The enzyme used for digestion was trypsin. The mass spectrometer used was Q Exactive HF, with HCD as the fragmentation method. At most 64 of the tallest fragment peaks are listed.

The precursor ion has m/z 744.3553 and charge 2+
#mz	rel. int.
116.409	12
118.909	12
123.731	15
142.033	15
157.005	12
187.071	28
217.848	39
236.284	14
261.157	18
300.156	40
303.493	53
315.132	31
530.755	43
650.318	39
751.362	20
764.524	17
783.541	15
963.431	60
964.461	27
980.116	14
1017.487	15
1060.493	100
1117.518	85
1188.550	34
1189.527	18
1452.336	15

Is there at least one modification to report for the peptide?
No modification to report.

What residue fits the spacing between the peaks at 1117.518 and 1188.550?
A gap of 71.032 fits alanine (A), residue mass 71.037.

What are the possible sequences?
GEIAGPPDTPYEGGK
Confidence: secure

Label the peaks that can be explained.
ion	m/z
y3	261.16
y6	650.32
y7	751.36
y9	963.43
y10	1060.49
y10++	530.76
y11	1117.52
y12	1188.55
b2	187.07
b3	300.16